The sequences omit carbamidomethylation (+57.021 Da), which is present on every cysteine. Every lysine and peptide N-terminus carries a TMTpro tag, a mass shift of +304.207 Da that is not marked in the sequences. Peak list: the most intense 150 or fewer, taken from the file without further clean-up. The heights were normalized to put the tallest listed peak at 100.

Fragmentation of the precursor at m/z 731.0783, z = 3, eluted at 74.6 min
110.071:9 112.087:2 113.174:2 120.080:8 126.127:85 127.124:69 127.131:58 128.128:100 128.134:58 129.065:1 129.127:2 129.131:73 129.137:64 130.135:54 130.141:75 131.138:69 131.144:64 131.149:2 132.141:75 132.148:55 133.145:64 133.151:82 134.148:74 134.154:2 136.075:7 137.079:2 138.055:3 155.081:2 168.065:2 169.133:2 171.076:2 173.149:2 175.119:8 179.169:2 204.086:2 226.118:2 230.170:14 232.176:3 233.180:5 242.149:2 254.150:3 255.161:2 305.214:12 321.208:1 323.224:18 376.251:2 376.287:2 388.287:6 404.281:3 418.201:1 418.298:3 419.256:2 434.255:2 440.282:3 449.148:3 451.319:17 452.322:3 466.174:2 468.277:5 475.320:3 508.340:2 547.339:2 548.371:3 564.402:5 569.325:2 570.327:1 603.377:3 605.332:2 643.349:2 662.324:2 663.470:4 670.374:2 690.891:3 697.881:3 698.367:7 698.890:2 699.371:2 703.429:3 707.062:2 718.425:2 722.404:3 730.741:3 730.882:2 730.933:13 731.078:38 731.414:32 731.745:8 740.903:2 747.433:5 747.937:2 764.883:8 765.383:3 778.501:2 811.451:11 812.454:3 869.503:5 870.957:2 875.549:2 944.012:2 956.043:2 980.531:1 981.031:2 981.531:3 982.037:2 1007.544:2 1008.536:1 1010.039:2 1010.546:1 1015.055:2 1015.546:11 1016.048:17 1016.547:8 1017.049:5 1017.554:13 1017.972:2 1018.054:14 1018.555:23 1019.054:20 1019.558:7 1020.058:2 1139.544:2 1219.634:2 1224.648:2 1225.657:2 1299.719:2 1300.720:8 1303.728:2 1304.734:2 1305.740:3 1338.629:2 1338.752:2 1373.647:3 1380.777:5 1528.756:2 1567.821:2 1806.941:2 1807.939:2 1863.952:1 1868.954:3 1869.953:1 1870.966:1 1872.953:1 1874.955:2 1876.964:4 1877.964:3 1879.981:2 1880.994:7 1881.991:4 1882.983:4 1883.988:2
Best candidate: YTELPYGREDVLK (99%)
Chemical formula: C88[13C]14H161N19[15N]4O29
Bond coverage: 8 of 12
Protein's organism: Homo sapiens
Residues whose order the peaks leave open: P5-E9
Annotated peaks:
112.09 imm R-NH3
126.13 tag reporter
127.12 tag reporter
127.13 tag reporter
128.13 tag reporter
128.13 tag reporter
129.13 tag reporter
129.13 tag reporter
129.14 tag reporter
130.14 tag reporter
130.14 tag reporter
131.14 tag reporter
131.14 tag reporter
131.15 tag reporter
132.14 tag reporter
132.15 tag reporter
133.15 tag reporter
133.15 tag reporter
134.15 tag reporter
134.15 tag reporter
136.08 imm Y
137.08 imm Y 13C
305.21 intact tag
440.28 a1
451.32 y1
452.32 y1 13C
468.28 b1
564.40 y2
569.33 b2
570.33 b2 13C
663.47 y3
670.37 a3
690.89 y9++
698.37 b3
699.37 b3 13C
731.08 prec+++
731.41 prec+++ 13C
731.75 prec+++ 13C2
747.43 y10++
747.94 y10++ 13C
764.88 b10++
765.38 b10++ 13C
778.50 y4
811.45 b4
812.45 b4 13C
870.96 b12++
1380.78 y9
1528.76 b10

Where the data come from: The sample was sourced from Homo sapiens. The peptides result from digestion with trypsin. Mass spectrometer Orbitrap Exploris 480, fragmentation HCD.